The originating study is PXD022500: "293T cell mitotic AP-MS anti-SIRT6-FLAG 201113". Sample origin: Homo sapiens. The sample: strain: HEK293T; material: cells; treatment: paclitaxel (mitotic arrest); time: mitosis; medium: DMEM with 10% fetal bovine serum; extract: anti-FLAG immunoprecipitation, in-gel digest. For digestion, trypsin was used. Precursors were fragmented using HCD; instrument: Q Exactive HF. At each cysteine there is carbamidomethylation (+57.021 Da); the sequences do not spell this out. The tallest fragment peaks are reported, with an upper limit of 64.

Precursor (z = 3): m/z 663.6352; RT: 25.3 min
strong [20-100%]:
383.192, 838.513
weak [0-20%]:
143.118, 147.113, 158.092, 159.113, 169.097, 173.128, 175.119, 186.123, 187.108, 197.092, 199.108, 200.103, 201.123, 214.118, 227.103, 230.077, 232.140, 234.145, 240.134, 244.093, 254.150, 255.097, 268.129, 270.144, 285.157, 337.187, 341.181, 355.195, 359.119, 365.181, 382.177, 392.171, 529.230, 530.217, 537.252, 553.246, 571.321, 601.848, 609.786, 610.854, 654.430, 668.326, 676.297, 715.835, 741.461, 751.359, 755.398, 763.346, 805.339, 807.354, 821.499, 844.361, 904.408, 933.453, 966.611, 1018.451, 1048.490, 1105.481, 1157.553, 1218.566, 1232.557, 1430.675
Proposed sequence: VNAQDNELSNVEFHCGR
Reliability: almost certain, 99%
Formula: C81H125N27O30S
Calculated monoisotopic mass: 1987.8806 Da
Cleavages seen: 12 of 16
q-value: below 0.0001
Organism: Homo sapiens
Neutral mass: 1987.884 Da
Explained peaks: 158.092 -> y1-NH3 | 175.119 -> y1 | 186.123 -> a2 | 197.092 -> b2-NH3 | 214.118 -> b2 | 232.140 -> y2 | 268.129 -> b3-NH3 | 285.157 -> b3 | 359.119 -> internal DNE | 392.171 -> y3 | 529.230 -> y4 | 553.246 -> y9++ | 609.786 -> y10++ | 676.297 -> y5 | 805.339 -> y6 | 844.361 -> y14-NH3++ | 904.408 -> y7 | 1018.451 -> y8 | 1105.481 -> y9 | 1218.566 -> y10